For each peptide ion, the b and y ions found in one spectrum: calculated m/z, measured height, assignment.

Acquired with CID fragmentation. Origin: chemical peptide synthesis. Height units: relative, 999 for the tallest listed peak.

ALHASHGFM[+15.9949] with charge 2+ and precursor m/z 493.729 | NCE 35
166.053 100 y1
240.632 10 b5 2+
313.122 40 y2
322.187 120 b3
337.672 20 b7 2+
370.143 100 y3
393.224 70 b4
401.669 999 y7 2+
411.206 120 b8 2+
458.211 110 y8 2+
480.257 30 b5
507.202 30 y4
594.234 70 y5
617.315 50 b6
665.271 210 y6
674.337 40 b7
802.330 80 y7
821.405 180 b8

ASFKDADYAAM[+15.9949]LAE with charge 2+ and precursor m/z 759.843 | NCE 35
219.098 20 y2
332.182 90 y3
368.169 10 b7 2+
434.240 20 b4
479.217 120 y4
520.738 10 b10 2+
549.267 30 b5
550.254 140 y5
594.255 430 b11 2+
607.274 70 y11 2+
620.304 90 b6
621.291 160 y6
650.798 739 b12 2+
680.808 50 y12 2+
686.316 999 b13 2+
724.324 70 y13 2+
735.331 160 b7
784.355 100 y7
898.394 280 b8
899.382 150 y8
969.431 310 b9
970.419 120 y9
1040.468 190 b10
1085.446 30 y10
1187.504 190 b11
1213.541 20 y11
1300.588 130 b12
1371.625 20 b13

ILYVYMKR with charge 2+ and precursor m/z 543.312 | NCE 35
175.119 70 y1
227.175 250 b2
299.163 20 y4 2+
303.214 40 y2
348.697 30 y5 2+
390.239 230 b3
430.228 769 y6 2+
434.254 130 y3
486.770 430 y7 2+
489.307 80 b4
597.318 589 y4
652.370 30 b5
696.386 430 y5
783.411 30 b6
859.449 999 y6
911.506 10 b7
972.534 40 y7

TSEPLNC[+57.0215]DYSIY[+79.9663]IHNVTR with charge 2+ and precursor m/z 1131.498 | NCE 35
375.235 20 y3
489.278 80 y4
626.337 200 y5
642.309 20 b6
739.421 120 y6
802.340 20 b7
867.869 90 y13 2+
917.367 70 b8
924.411 170 y14 2+
944.385 10 b15 2+
972.937 999 y15 2+
982.451 430 y7
1037.459 60 y16 2+
1044.443 20 b17 2+
1080.430 60 b9
1080.975 20 y17 2+
1095.535 120 y8
1167.462 20 b10
1182.567 320 y9
1280.546 50 b11
1345.630 250 y10
1460.657 100 y11
1523.576 30 b12
1620.688 70 y12
1636.660 40 b13
1734.731 60 y13
1773.719 50 b14
1847.815 10 y14
1887.762 30 b15
1944.867 10 y15
1986.830 30 b16